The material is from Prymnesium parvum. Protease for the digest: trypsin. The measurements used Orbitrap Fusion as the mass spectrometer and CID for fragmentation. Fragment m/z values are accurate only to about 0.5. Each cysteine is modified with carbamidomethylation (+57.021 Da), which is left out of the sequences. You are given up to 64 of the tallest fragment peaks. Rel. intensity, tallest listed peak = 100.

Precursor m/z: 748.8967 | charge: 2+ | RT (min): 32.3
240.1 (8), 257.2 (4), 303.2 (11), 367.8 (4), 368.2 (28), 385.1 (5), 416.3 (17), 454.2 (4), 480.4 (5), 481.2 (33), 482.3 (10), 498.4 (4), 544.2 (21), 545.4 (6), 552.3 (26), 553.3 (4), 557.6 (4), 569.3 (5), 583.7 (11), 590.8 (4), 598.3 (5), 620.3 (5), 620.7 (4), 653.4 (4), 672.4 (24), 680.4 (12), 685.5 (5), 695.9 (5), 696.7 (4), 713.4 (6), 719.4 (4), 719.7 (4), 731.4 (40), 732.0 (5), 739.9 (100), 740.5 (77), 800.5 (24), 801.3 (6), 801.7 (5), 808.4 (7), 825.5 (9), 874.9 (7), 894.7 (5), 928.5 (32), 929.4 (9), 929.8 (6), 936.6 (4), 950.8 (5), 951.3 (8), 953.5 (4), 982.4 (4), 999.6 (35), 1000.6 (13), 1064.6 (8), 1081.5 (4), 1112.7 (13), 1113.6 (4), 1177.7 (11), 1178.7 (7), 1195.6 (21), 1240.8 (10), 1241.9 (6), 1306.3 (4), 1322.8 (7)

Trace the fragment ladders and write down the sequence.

Precursor: m/z 748.8967; charge: 2+; neutral mass: 1495.779 Da.

y ladder as read from the C-terminus, with water plus a proton (19.018) as the base:
y2 303.2: +284.2 = possibly F + H, or H + M(+15.99), or K/Q + R
y3 416.3: +113.1 = L/I
y4 544.2: +127.9 = K/Q
y5 672.4: +128.2 = K/Q
y6 800.5: +128.1 = K/Q
y7 928.5: +128.0 = K/Q
y8 999.6: +71.1 = A
y9 1112.7: +113.1 = L/I
y10 1240.8: +128.1 = K/Q
Gap from the last y ion to MH+: 256.0 = a mass that would fit K/Q + K/Q

From a start of one proton (1.007), the b ions read from the N-terminal end:
b2 257.2: +256.2 = a mass that would fit K/Q + K/Q
b3 385.1: +127.9 = K/Q
b4 498.4: +113.3 = L/I
b5 569.3: +70.9 = A
b7 825.5: +256.2 = a mass that would fit K/Q + K/Q
b8 953.5: +128.0 = K/Q
b9 1081.5: +128.0 = K/Q
b11 1322.8: +241.3 = possibly K/Q + L/I
Gap between the last b ion and the whole peptide (MH+, less water): 156.0 = R

Across the two ladders, b 1322.8 to the complement of y 303.2: 128.2 = K/Q

From these steps alone: <gap 256.2>(K/Q)LA(K/Q)(K/Q)(K/Q)(K/Q)L(K/Q)R. I and L are not distinguished.

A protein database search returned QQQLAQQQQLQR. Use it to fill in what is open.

256.2: QQ, 256.117 by calculation
Peptide mass: 1495.786 Da (calculated).

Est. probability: 99%
Labelled peaks:
- 739.9: precursor-H2O(2+)
- 999.6: y8
- 481.2: b4-NH3
- 928.5: y7
- 368.2: b3-NH3
- 552.3: b5-NH3
- 672.4: y5
- 800.5: y6
- 544.2: y4
- 416.3: y3
- 1000.6: y8 13C
- 1112.7: y9
- 680.4: b6-NH3
- 1177.7: b10-NH3
- 303.2: y2
- 482.3: b4-NH3 13C
- 1240.8: y10
- 825.5: b7
- 929.4: y7 13C
- 1064.6: b9-NH3
- 240.1: b2-NH3
- 1322.8: b11
- 1178.7: b10-NH3 13C
- 808.4: b7-NH3
- 545.4: y4 13C
- 1241.9: y10 13C
- 480.4: b4-H2O
- 569.3: b5
- 385.1: b3
- 553.3: b5-NH3 13C
- 1113.6: y9 13C
- 498.4: b4
- 953.5: b8
- 257.2: b2
- 1081.5: b9
- 936.6: b8-NH3